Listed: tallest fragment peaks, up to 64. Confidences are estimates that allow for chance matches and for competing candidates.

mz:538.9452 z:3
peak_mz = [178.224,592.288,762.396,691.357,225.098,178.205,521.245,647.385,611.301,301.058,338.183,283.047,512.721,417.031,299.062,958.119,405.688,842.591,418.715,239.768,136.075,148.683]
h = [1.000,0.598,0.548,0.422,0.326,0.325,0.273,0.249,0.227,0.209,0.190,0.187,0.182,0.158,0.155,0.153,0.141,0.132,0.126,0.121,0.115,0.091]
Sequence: SHIMAAK[GG]AVANTMR
Confidence in the match: 99%
Modified residues: a diglycine remnant of ubiquitin on K7; Formula: C66H115N23O20S2; Precursor error: +0.5 ppm; Species: Homo sapiens; Precursor neutral mass: 1613.814 Da
Peaks accounted for: 521.245 y4 | 592.288 y5 | 691.357 y6 | 762.396 y7 | 225.098 b2 | 338.183 b3 | 611.301 b6 | 418.715 b7-NH3(2+)

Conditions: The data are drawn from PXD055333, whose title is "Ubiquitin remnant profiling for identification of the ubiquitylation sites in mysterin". Species: Homo sapiens. Sample details: strain: HEK293T; material: cells; extract: K-ε-GG ubiquitin remnant peptide enrichment. Enzymatic digestion was performed using trypsin. Setup: Orbitrap Fusion Lumos, HCD.